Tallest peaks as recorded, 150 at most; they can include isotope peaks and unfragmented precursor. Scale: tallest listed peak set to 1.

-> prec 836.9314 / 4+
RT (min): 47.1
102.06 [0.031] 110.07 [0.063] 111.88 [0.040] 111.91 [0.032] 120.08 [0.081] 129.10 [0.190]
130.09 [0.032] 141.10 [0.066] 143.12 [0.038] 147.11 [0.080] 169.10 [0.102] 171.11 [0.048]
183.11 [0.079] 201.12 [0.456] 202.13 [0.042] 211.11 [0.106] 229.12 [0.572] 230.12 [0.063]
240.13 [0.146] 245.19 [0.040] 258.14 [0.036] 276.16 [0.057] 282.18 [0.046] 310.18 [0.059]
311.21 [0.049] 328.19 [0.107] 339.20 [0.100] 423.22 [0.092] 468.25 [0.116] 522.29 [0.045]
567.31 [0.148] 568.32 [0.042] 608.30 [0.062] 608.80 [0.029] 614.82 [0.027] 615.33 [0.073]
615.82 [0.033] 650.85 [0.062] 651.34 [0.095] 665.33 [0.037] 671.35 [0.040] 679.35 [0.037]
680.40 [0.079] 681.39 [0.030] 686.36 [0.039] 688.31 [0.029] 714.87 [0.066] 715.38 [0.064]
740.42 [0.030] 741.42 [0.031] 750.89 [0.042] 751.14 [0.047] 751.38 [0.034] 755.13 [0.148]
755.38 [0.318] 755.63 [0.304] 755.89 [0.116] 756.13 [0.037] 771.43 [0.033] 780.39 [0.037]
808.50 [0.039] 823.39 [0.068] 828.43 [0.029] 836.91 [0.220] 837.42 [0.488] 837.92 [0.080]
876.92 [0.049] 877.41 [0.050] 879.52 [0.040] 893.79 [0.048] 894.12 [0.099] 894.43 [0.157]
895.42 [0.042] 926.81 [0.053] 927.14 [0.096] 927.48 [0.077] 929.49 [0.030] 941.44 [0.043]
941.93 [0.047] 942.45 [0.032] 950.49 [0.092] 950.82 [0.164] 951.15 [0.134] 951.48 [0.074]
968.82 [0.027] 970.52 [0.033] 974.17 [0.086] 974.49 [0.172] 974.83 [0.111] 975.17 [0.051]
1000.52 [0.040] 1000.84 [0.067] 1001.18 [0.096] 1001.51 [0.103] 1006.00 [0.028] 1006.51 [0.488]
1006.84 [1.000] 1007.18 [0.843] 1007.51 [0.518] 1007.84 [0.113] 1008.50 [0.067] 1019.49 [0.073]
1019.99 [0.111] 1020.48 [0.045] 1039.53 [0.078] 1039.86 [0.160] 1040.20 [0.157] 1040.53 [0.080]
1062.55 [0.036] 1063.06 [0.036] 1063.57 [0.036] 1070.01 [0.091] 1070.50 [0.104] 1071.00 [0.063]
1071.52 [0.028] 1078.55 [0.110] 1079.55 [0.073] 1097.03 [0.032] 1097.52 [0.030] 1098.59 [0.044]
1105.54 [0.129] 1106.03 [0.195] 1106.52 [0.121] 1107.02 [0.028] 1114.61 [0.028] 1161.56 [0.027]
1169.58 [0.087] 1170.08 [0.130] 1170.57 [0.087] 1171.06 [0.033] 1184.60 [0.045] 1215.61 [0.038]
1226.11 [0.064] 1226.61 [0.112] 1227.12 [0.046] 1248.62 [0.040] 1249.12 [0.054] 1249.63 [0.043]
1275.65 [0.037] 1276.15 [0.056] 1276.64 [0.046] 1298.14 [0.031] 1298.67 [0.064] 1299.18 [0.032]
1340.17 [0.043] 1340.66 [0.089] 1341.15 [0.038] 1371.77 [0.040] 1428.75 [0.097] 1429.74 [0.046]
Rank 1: EVVPAAVEVLKATGVEFEFNHALAGDEVFEK
Probability: 0.99
Mods: none
Formula: C153H234N36O48
Explained intensity: 63%
Backbone bonds with an ion: 24 of 30
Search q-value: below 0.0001
Protein match: 3-isopropylmalate dehydrogenase (leuB, Q6LZT4)
Position in protein: 15-45
Protein's organism: Methanococcus maripaludis
Stretches of unproven order: E1-V2, G14-V15, F17-F19, A22-L23, G25-D26
Annotated peaks: 1006.84 y28(3+) iso1, 1007.18 y28(3+) iso2, 229.12 b2, 1007.51 y28(3+) iso3, 1006.51 y28(3+), 201.12 a2, 129.10 y1-18, 950.82 y26(3+) iso1, 1039.86 y29(3+) iso1, 894.43 y8, 1040.20 y29(3+) iso2, 567.31 b6, 240.13 int(PAA), 951.15 y26(3+) iso2, 1170.08 y21(2+) iso1, 1105.54 y20(2+), 468.25 int(PAAVE), 1226.61 y22(2+) iso1, 1019.99 y18(2+) iso1, 1078.55 y10, 328.19 b3, 211.11 b2-18, 169.10 int(PA), 339.20 int(VPAA), 894.12 y24(3+) iso1, 927.14 y25(3+) iso1, 651.34 y5, 950.49 y26(3+), 423.22 y3, 1070.01 y19(2+), 1340.66 y24(2+) iso1, 1170.57 y21(2+) iso2, 1169.58 y21(2+), 974.17 y27(3+), 120.08 imm. F, 1040.53 y29(3+) iso3, 147.11 y1, 1039.53 y29(3+), 927.48 y25(3+) iso2, 951.48 y26(3+) iso3, 1019.49 y18(2+), 1079.55 y10 iso1, 823.39 y7, 141.10 int(PA-28), 1226.11 y22(2+), 230.12 b2 iso1, 110.07 imm. H, 608.30 y11(2+), 310.18 b3-18, 276.16 y2, 1276.15 y23(2+) iso1, 926.81 y25(3+), 876.92 y15(2+), 893.79 y24(3+), 171.11 int(AV), 941.93 y16(2+) iso1, 1227.12 y22(2+) iso2, 522.29 y4, 1340.17 y24(2+), 941.44 y16(2+), 568.32 b6 iso1, 202.13 a2 iso1, 1215.61 y11, 143.12 int(AV-28), 1341.15 y24(2+) iso2, 665.33 y12(2+), 1275.65 y23(2+), 258.14 y2-18, 1171.06 y21(2+) iso3, 130.09 y1-17, 1097.03 y20-17(2+), 102.06 a1, 1097.52 y20-17(2+) iso1, 608.80 y11(2+) iso1

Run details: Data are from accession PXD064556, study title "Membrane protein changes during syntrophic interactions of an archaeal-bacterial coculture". Species in the dataset: Nitratidesulfovibrio vulgaris str. Hildenborough and Methanococcus maripaludis S2. Digest: trypsin. Fragment spectra were generated by HCD and measured on Orbitrap Exploris 480.